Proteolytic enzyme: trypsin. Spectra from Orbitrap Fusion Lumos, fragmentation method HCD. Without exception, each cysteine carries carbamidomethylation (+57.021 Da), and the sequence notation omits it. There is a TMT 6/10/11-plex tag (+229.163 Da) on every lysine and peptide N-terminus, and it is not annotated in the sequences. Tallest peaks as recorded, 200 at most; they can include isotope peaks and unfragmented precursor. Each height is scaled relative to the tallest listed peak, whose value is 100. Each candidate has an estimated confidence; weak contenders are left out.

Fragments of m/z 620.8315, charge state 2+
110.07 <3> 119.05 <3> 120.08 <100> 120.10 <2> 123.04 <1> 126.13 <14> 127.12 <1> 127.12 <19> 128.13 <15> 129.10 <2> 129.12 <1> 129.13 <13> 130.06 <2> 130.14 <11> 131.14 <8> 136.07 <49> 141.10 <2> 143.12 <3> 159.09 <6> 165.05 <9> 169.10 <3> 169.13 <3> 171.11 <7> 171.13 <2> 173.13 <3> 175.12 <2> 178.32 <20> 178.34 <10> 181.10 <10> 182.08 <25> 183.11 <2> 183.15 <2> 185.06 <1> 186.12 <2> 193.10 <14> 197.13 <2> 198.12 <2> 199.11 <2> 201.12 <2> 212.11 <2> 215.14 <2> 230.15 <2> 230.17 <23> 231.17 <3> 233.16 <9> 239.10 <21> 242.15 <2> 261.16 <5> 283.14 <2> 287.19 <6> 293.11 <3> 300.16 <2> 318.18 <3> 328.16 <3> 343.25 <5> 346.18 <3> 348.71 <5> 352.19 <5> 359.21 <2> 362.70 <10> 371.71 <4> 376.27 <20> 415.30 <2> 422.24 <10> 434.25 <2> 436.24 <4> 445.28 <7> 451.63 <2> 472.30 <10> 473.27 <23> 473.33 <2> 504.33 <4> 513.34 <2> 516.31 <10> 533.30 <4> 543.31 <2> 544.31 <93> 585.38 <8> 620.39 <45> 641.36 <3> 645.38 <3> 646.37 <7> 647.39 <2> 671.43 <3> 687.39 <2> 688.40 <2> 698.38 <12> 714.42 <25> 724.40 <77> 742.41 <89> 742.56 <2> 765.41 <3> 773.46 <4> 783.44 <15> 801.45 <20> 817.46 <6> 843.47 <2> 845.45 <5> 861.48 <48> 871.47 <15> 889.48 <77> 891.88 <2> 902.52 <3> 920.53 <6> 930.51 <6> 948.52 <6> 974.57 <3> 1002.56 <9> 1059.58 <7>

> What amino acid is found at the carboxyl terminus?
Y, tyrosine.

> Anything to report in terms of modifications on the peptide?
No reportable modification.

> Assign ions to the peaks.
F immonium	120.08
reporter	126.13
reporter	127.12
reporter	128.13
reporter	129.13
reporter	130.14
reporter	131.14
Y immonium	136.07
AP-CO internal	141.10
LG-CO internal	143.12
W immonium	159.09
AP internal	169.10
LG internal	171.11
PT-H2O internal	181.10
y1	182.08
PT internal	199.11
cleaved tag	230.17
cleaved tag iso1	231.17
FL-CO internal	233.16
y2	239.10
FL internal	261.16
b1	287.19
FLG internal	318.18
PTF-H2O internal	328.16
PTF internal	346.18
y3	352.19
a2	445.28
b2	473.27
a3	516.31
b3	544.31
b4	641.36
b5-H2O	724.40
b5	742.41
a6	861.48
b6-H2O	871.47
b6	889.48
a7	974.57
b7	1002.56
b8	1059.58

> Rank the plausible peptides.
GWAPTFLGY
Probability: 99%

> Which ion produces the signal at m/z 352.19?
Peak m/z 352.19 -> y3: the last 3 residues (LGY), charge 1+.

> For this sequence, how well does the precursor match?
The calculated m/z comes out at 620.8318, for an error of -0.5 ppm.

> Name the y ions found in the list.
y1, y2 and y3.